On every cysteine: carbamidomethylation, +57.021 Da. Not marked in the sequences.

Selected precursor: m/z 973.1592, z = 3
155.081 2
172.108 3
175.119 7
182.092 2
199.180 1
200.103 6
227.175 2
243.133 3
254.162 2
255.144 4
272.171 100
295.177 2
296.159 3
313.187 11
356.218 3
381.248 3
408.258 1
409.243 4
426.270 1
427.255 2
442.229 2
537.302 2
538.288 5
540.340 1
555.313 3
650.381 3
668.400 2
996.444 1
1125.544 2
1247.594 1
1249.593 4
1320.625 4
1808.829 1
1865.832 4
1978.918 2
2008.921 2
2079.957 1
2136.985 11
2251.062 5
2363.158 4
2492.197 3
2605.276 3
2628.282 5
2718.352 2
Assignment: QALLELLGACQEAPRPHLGEFEADPR
Estimated confidence: 90%
Next best: none
Theoretical neutral mass: 2916.4552 Da
Precursor error: +0.2 ppm
Cleavages seen: 10 of 25
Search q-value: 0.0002
Precursor neutral mass: 2916.456 Da
What each peak is: a2 at 172.108; y1 at 175.119; b2-H2O at 182.092; int LL-CO at 199.180; b2 at 200.103; int LL at 227.175; int LE at 243.133; y2-H2O at 254.162; y2-NH3 at 255.144; y2 at 272.171; b3-H2O at 295.177; b3-NH3 at 296.159; b3 at 313.187; int LLE at 356.218; b4-H2O at 408.258; b4-NH3 at 409.243; b4 at 426.270; int ALLE at 427.255; b5-H2O at 537.302; b5-NH3 at 538.288; b5 at 555.313; b6-H2O at 650.381; b6 at 668.400; y17-NH3++ at 996.444; y20++ at 1125.544; y11-H2O at 1249.593; y17 at 2008.921; y18 at 2079.957; y19 at 2136.985; y21 at 2363.158; y22 at 2492.197; y23 at 2605.276; b24-H2O at 2628.282; y24 at 2718.352

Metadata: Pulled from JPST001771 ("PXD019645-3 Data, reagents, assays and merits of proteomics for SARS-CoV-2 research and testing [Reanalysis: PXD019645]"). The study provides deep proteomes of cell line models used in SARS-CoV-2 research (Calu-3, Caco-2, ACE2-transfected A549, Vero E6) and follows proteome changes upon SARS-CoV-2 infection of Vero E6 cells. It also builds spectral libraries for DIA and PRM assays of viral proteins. Cell lysates digested, peptides fractionated into many fractions (possibly stable isotope labelled), analysed by LC-MS/MS on an Orbitrap Fusion Lumos; reanalysed with MaxQuant. Recorded for this sample: material: cells. Enzymatic digestion was performed using trypsin. Instrument for these spectra: Orbitrap Fusion Lumos.